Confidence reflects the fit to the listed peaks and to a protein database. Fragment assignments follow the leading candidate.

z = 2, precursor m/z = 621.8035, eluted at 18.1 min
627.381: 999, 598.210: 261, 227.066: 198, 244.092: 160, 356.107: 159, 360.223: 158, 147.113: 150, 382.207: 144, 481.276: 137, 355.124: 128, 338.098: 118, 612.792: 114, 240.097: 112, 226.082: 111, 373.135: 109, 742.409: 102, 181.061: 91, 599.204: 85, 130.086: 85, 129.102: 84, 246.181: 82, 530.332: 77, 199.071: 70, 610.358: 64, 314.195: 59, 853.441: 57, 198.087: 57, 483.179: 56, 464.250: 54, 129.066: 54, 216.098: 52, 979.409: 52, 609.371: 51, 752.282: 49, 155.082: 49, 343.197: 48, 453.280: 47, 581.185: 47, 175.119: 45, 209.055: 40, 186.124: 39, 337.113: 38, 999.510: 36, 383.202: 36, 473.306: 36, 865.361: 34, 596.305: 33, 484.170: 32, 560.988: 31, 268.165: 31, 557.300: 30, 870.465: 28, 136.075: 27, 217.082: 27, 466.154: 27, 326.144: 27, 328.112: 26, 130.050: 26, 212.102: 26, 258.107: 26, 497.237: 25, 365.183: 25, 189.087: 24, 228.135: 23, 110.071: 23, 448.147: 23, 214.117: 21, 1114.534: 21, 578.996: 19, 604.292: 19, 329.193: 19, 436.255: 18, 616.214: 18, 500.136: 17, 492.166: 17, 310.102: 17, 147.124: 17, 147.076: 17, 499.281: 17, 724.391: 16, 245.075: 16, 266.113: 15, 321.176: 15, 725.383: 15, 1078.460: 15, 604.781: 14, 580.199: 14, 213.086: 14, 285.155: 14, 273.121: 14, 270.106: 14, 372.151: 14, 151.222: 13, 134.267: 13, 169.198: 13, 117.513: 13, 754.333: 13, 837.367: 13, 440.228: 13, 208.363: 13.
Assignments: [(147.113, "y1 +K"), (246.181, "y2 +V"), (360.223, "y3 +N"), (473.306, "y4 +L"), (530.332, "y5 +G"), (627.381, "y6 +P"), (314.195, "y6²⁺"), (742.409, "y7 +D"), (870.465, "y8 +Q"), (999.510, "y9 +E"), (1114.534, "y10 +D"), (244.092, "b2 +QD"), (373.135, "b3 +E"), (616.214, "b5 +QD"), (129.102, "y1-H2O"), (130.086, "y1-NH3"), (343.197, "y3-NH3"), (610.358, "y6-NH3"), (724.391, "y7-H2O"), (725.383, "y7-NH3"), (853.441, "y8-NH3"), (226.082, "b2-H2O"), (227.066, "b2-NH3"), (355.124, "b3-H2O"), (356.107, "b3-NH3"), (483.179, "b4-H2O"), (484.170, "b4-NH3"), (598.210, "b5-H2O"), (752.282, "b7-H2O"), (865.361, "b8-H2O"), (979.409, "b9-H2O"), (216.098, "a2"), (612.792, "precursor-H2O²⁺"), (155.082, "internal-PG"), (186.124, "internal-NV-CO"), (213.086, "internal-DP"), (214.117, "internal-NV"), (217.082, "internal-DE-CO"), (228.135, "internal-LN"), (240.097, "internal-EQ-H2O"), (245.075, "internal-DE"), (258.107, "internal-EQ"), (268.165, "internal-PGL"), (270.106, "internal-DPG"), (285.155, "internal-GLN"), (382.207, "internal-PGLN"), (481.276, "internal-PGLNV")]
Likeliest peptide: QDEQDPGLNVK
Conf.: almost certain
Molecular formula: C51H83N15O21
Monoisotopic mass: 1241.5888 Da
Explained intensity: 73%
Cleavages seen: 10 of 10
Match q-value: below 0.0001
Measured neutral mass: 1241.592 Da
Order not shown by the fragments: none

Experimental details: Peptides were produced with trypsin as the protease. Run on Q Exactive, fragmented with HCD.